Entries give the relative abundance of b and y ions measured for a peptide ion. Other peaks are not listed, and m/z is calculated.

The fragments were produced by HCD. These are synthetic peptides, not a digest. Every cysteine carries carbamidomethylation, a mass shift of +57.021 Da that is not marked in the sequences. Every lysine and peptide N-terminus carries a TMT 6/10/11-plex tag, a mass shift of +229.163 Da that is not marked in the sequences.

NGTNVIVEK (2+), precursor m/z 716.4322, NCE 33
344.213   42% [b1]
376.276   100% [y1]
401.235   12% [b2]
502.282   18% [b3]
505.318   63% [y2]
604.387   81% [y3]
616.325   50% [b4]
715.394   81% [b5]
717.471   68% [y4]
816.539   15% [y5]
828.478   72% [b6]
927.546   41% [b7]
930.582   21% [y6]
1031.630   11% [y7]
1056.589   37% [b8]
1088.651   29% [y8]

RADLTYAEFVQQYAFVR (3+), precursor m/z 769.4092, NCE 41
175.119   44% [y1]
193.639   6% [b1^2+]
229.158   2% [b2^2+]
274.187   9% [y2]
286.671   100% [b3^2+]
343.213   8% [b4^2+]
386.271   10% [b1]
393.737   23% [b5^2+]
421.256   11% [y3]
457.308   4% [b2]
475.269   34% [b6^2+]
492.293   18% [y4]
510.787   26% [b7^2+]
572.335   41% [b3]
575.309   30% [b8^2+]
648.843   7% [b9^2+]
655.356   20% [y5]
685.419   9% [b4]
698.377   2% [b10^2+]
783.415   16% [y6]
786.467   14% [b5]
911.473   19% [y7]
949.530   14% [b6]
1010.542   11% [y8]
1020.568   11% [b7]
1149.610   24% [b8]
1157.610   6% [y9]
1286.653   3% [y10]
1296.679   4% [b9]
1357.690   2% [y11]

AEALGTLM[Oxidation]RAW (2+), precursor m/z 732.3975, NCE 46
205.097   19% [y1]
276.134   15% [y2]
301.207   44% [b1]
430.250   85% [b2]
432.235   16% [y3]
501.287   100% [b3]
614.371   59% [b4]
671.393   82% [b5]
772.440   70% [b6]
885.524   18% [b7]

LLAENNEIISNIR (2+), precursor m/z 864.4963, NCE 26
175.119   37% [y1]
288.203   9% [y2]
343.254   100% [b1]
402.246   6% [y3]
456.338   73% [b2]
489.278   25% [y4]
527.375   37% [b3]
602.362   16% [y5]
656.418   37% [b4]
693.373   2% [y12^2+]
715.446   25% [y6]
770.461   11% [b5]
844.489   6% [y7]
884.504   7% [b6]
958.532   8% [y8]
1013.547   26% [b7]
1072.575   24% [y9]
1126.631   18% [b8]
1201.617   19% [y10]
1239.715   17% [b9]
1272.654   37% [y11]
1326.747   4% [b10]
1385.738   41% [y12]
1440.790   4% [b11]
1553.874   10% [b12]

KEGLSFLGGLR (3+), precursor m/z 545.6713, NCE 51
175.119   100% [y1]
288.203   5% [y2]
294.218   11% [b1^2+]
358.739   25% [b2^2+]
387.250   33% [b3^2+]
402.246   22% [y4]
443.792   38% [b4^2+]
487.308   59% [b5^2+]
515.330   14% [y5]
560.842   8% [b6^2+]
587.428   6% [b1]
645.895   4% [b8^2+]
662.398   6% [y6]
716.471   6% [b2]
749.430   11% [y7]
773.492   8% [b3]
886.576   6% [b4]
919.536   15% [y9]
973.608   8% [b5]
1048.579   6% [y10]

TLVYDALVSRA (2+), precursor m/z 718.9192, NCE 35
246.156   4% [y2]
331.218   40% [b1]
333.188   8% [y3]
432.257   3% [y4]
444.302   42% [b2]
543.370   44% [b3]
545.341   18% [y5]
616.378   100% [y6]
674.395   25% [b10^2+]
706.434   9% [b4]
731.405   11% [y7]
821.461   73% [b5]
892.498   43% [b6]
894.468   25% [y8]
993.536   16% [y9]
1005.582   29% [b7]
1104.650   7% [b8]
1106.620   21% [y10]
1191.682   3% [b9]

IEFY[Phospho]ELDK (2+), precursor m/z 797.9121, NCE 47
343.254   76% [b1]
376.276   100% [y1]
472.297   91% [b2]
491.303   15% [y2]
604.387   15% [y3]
619.365   37% [b3]
733.429   6% [y4]
862.395   10% [b4]
991.438   9% [b5]